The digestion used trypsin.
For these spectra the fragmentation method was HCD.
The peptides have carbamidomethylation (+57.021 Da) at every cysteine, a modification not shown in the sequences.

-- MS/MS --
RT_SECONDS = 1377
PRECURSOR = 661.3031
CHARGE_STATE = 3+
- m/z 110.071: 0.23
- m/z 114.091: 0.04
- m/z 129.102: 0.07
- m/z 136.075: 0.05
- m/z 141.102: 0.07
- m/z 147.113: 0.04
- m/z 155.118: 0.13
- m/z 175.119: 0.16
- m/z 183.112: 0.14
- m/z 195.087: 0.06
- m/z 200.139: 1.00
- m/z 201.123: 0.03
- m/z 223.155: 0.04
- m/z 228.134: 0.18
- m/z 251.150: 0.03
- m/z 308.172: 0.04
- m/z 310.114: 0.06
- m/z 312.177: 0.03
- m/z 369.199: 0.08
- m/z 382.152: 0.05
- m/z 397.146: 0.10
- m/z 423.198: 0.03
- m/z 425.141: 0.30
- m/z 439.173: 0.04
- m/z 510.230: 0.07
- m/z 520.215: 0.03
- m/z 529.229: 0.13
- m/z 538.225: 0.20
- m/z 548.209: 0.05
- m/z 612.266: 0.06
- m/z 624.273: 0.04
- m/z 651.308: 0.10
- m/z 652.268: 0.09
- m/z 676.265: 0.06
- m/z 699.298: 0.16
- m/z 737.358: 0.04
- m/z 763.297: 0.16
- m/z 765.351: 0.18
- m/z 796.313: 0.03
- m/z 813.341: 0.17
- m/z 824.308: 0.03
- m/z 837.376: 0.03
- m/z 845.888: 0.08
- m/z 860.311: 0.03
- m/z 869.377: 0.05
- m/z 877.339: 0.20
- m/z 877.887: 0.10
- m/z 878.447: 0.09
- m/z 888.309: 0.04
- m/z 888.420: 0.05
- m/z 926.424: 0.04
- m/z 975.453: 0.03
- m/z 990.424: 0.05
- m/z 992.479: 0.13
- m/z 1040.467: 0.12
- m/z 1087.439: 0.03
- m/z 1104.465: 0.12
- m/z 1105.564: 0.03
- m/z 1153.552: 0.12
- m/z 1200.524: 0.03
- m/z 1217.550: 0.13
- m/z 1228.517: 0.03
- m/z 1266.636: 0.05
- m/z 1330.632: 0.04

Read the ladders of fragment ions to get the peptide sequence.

Converting the precursor at m/z 661.3031 (3+) to neutral mass gives 1980.887 Da.

Series: y; read from: C-terminus; start: water plus a proton (19.018):
y1 175.119: +156.101 = R
y2 312.177: +137.058 = H
y3 369.199: +57.022 = G
y4 529.229: +160.030 = C(+57.02)
y5 676.265: +147.036 = M(+15.99)
y6 763.297: +87.032 = S
y7 877.339: +114.042 = N
y8 990.424: +113.085 = L/I
y9 1104.465: +114.041 = N
y10 1217.550: +113.085 = L/I
y11 1330.632: +113.082 = L/I
MH+ exceeds the last y ion by 651.26, corresponding to unidentified residues

b ladder from the N-terminus, baseline proton = 1.007:
b2 228.134: +227.127 = a gap (could be A + R, or L/I + N, or Q + V, in either order)
b 652.268: +424.134 = unidentified residues
b 765.351: +113.083 = L/I
b 992.479: +227.128 = a gap (could be A + R, or L/I + N, or Q + V, in either order)
b 1105.564: +113.085 = L/I

Together the steps give {227.127}{424.134}LLNLNSM[Oxidation]CGHR, with each open stretch written as its mass. Any L could be I.

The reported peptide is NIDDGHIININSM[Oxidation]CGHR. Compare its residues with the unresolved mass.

227.127 = NI (calculated 227.127)
424.134 = DDGH (calculated 424.134)
Whole peptide: calculated 1980.889 Da, measured 1980.887.

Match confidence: 0.99
Fragment matches:
immonium H: 110.071
y1: 175.119
GH internal: 195.087
a2: 200.139
HI-CO internal: 223.155
b2: 228.134
HI internal: 251.150
GHI internal: 308.172
DGH internal: 310.114
y2: 312.177
y3: 369.199
y6++: 382.152
DGHI internal: 423.198
DDGH internal: 425.141
y7++: 439.173
y4: 529.229
y5-CH4SO: 612.266
a6: 624.273
b6: 652.268
y5: 676.265
y6-CH4SO: 699.298
a7: 737.358
y6: 763.297
b7: 765.351
y7-CH4SO: 813.341
y15-CH4SO++: 845.888
y7-NH3: 860.311
y15-NH3++: 869.377
y7: 877.339
y15++: 877.887
y8-CH4SO: 926.424
b9-NH3: 975.453
y8: 990.424
b9: 992.479
y9-CH4SO: 1040.467
y9-NH3: 1087.439
y9: 1104.465
b10: 1105.564
y10-CH4SO: 1153.552
y10-NH3: 1200.524
y10: 1217.550
y11-CH4SO: 1266.636
y11: 1330.632